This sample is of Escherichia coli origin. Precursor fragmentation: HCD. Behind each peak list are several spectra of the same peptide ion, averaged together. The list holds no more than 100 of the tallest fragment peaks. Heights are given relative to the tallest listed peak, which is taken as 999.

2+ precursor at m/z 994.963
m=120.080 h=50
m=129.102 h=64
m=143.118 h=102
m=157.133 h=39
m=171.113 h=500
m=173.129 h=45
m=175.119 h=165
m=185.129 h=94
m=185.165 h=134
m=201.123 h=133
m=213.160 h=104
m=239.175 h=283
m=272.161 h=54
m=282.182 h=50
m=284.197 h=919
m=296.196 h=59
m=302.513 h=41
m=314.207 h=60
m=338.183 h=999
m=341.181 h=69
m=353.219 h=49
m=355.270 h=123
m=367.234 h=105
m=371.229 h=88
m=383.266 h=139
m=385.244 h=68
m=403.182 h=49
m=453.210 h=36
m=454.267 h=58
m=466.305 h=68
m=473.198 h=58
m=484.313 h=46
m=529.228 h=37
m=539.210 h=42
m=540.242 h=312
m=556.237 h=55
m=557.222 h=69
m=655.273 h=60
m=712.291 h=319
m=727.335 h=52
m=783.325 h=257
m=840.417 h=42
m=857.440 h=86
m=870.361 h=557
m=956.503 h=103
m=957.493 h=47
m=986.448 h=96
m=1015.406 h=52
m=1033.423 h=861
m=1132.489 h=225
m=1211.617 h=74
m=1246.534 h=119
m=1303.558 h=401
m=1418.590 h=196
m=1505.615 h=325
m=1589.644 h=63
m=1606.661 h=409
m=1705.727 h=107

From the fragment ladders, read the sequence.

For precursor m/z 994.963 and charge 2+: neutral mass 1987.911 Da.

We read the y series from the C-terminus, starting from water plus a proton (19.018):
y1 175.119: +156.101 = R
y2 338.183: +163.064 = Y
y3 453.210: +115.027 = D
y4 540.242: +87.032 = S
y5 655.273: +115.031 = D
y6 712.291: +57.018 = G
y7 783.325: +71.034 = A
y8 870.361: +87.036 = S
y9 1033.423: +163.062 = Y
y10 1132.489: +99.066 = V
y11 1246.534: +114.045 = N
y12 1303.558: +57.024 = G
y13 1418.590: +115.032 = D
y14 1505.615: +87.025 = S
y15 1606.661: +101.046 = T
y16 1705.727: +99.066 = V
Going from the last y ion to the whole peptide (MH+): 283.19 = a stretch of undetermined residues

b ladder, read from the N-terminal end, beginning with a proton (1.007):
b2 171.113: +170.106 = a gap consistent with A + V, or G + L/I
b3 284.197: +113.084 = L/I
b4 383.266: +99.069 = V
b5 484.313: +101.047 = T
b ion 857.440: +373.127 = a stretch of undetermined residues
b ion 956.503: +99.063 = V

What the steps support is <gap 170.106>LVTSDGNVYSAGDSDYR; they leave the rest open. L stands for leucine or isoleucine, which have the same mass.

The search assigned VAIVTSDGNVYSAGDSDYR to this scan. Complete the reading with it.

- VA: calculated 170.106, observed 170.106
The whole peptide comes to 1987.912 Da, against 1987.911 measured.

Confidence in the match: 99%
Matched peaks:
| m/z | ion |
|---|---|
| 175.119 | y1+ |
| 338.183 | y2+ |
| 453.210 | y3+ |
| 540.242 | y4+ |
| 655.273 | y5+ |
| 712.291 | y6+ |
| 783.325 | y7+ |
| 870.361 | y8+ |
| 1033.423 | y9+ |
| 1132.489 | y10+ |
| 1246.534 | y11+ |
| 1303.558 | y12+ |
| 1418.590 | y13+ |
| 1505.615 | y14+ |
| 1606.661 | y15+ |
| 1705.727 | y16+ |
| 171.113 | b2+ |
| 284.197 | b3+ |
| 383.266 | b4+ |
| 484.313 | b5+ |
| 857.440 | b9+ |
| 956.503 | b10+ |
| 1015.406 | y9-H2O+ |
| 1589.644 | y15-NH3+ |
| 466.305 | b5-H2O+ |
| 840.417 | b9-NH3+ |
| 143.118 | a2+ |
| 355.270 | a4+ |
| 986.448 | p-NH3++ |
| 157.133 | internal AI-CO |
| 173.129 | internal VT-CO |
| 185.129 | internal AI |
| 185.165 | internal IV-CO |
| 201.123 | internal VT |
| 213.160 | internal IV |
| 296.196 | internal IVT-H2O |
| 314.207 | internal IVT |
| 385.244 | internal AIVT |
| 403.182 | internal VTSD |
| 957.493 | b10+ isotope |